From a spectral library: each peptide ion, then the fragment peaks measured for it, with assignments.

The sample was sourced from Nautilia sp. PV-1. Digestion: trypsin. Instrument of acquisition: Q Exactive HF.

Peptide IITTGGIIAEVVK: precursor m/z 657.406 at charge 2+
130.086[69] <y1-17>
136.076[42]
147.112[61] <y1>
165.069[46]
175.108[96] <int(TT-28)>
185.092[73] <int(TT-18)>
197.128[45] <int(IT-18)>
199.180[1000] <a2>
203.102[89] <int(TT)>
215.139[67] <int(IT)>
227.175[423] <b2>
246.181[74] <y2>
276.100[51]
310.212[56] <b3-18>
328.222[72] <b3>
329.181[43] <int(TGGI)>
345.249[72] <y3>
389.185[63]
411.259[41] <b4-18>
430.228[53]
474.291[78] <y4>
513.302[75]
525.302[46] <b6-18>
526.310[102]
543.314[44] <b6>
545.328[190] <y5>
584.352[40]
585.353[43]
640.364[53]
743.393[54]
810.519[57]
811.520[91]
828.517[135] <y8>
842.460[53]
885.538[434] <y9>
924.602[88]
986.585[269] <y10>
1037.690[60]
1087.633[755] <y11>
1200.718[42] <y12>
Reliability: very strong

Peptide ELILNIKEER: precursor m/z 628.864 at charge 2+
120.081[207]
129.102[150]
136.076[177]
169.134[266]
175.119[262] <y1>
197.128[195]
199.181[63]
215.139[737] <a2>
223.108[45]
225.124[126] <b2-18>
227.103[47]
228.134[53] <int(LN)>
243.134[867] <b2>
245.077[65]
303.324[76]
304.161[304] <y2>
310.212[48]
338.208[161] <b3-18>
341.218[74] <int(ILN)>
356.217[323] <b3>
358.161[179]
394.715[75] <y6^2>
433.206[156] <y3>
442.745[48] <y7-17^2>
451.258[337] <y7^2>
507.802[323] <y8^2>
561.299[380] <y4>
564.341[70] <y9^2>
583.346[46] <b5>
619.859[457] <prec-18^2>
645.338[136]
671.266[57]
674.384[336] <y5>
707.446[45]
771.398[313] <y6-17>
788.425[916] <y6>
871.431[58]
884.481[189] <y7-17>
901.510[1000] <y7>
1014.594[421] <y8>
Reliability: very strong

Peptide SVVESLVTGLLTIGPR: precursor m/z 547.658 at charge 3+
124.949[80]
133.086[98]
159.113[871] <a2>
175.119[71] <y1>
187.108[445] <b2>
187.144[89] <int(LT-28)>
201.123[250] <int(SL)>
215.139[479] <int(LT)>
229.118[89] <int(VE)>
272.961[75]
316.148[93] <int(VES)>
329.193[327] <y3>
409.756[90]
442.275[288] <y4>
543.324[1000] <y5>
656.407[682] <y6>
707.808[100]
826.511[369] <y8>
927.559[319] <y9>
Reliability: very strong